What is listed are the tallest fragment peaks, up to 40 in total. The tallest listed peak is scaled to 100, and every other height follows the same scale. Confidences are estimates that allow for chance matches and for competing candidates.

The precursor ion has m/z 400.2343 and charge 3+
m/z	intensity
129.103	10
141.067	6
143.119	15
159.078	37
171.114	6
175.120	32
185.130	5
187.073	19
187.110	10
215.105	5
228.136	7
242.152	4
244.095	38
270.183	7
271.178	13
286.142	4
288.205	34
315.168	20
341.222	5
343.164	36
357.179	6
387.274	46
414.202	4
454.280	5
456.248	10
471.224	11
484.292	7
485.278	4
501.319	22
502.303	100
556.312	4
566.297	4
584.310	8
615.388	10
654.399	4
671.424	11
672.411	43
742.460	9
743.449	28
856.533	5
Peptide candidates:
- DAGVIAGLN[Deamidated]VLR (very strong)
Calculated monoisotopic mass: 1197.6717 Da; Error: +7.8 ppm; Explained intensity: 87%; Cleavages seen: 10 of 11; Residues the ladder does not order: D1-A2
Ions assigned: 502.303 (y4); 387.274 (y3); 672.411 (y6); 244.095 (b3); 159.078 (a2); 343.164 (b4); 288.205 (y2); 175.120 (y1); 743.449 (y7); 315.168 (a4); 187.073 (b2); 143.119 (internal GL-CO); 271.178 (y2-NH3); 187.110 (internal N[Deamidated]V-CO); 456.248 (b5); 615.388 (y5); 584.310 (b7); 228.136 (internal AGV); 270.183 (internal GVI); 484.292 (y4-H2O); 357.179 (internal AGLN[Deamidated]); 171.114 (internal GL); 215.105 (internal N[Deamidated]V); 856.533 (y8); 341.222 (internal AGVI); 185.130 (internal IA); 566.297 (b7-H2O); 556.312 (a7); 485.278 (y4-NH3); 242.152 (internal IAG); 286.142 (internal GLN[Deamidated])

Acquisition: Organism(s): Homo sapiens. The peptides result from digestion with trypsin. Fragmentation by HCD.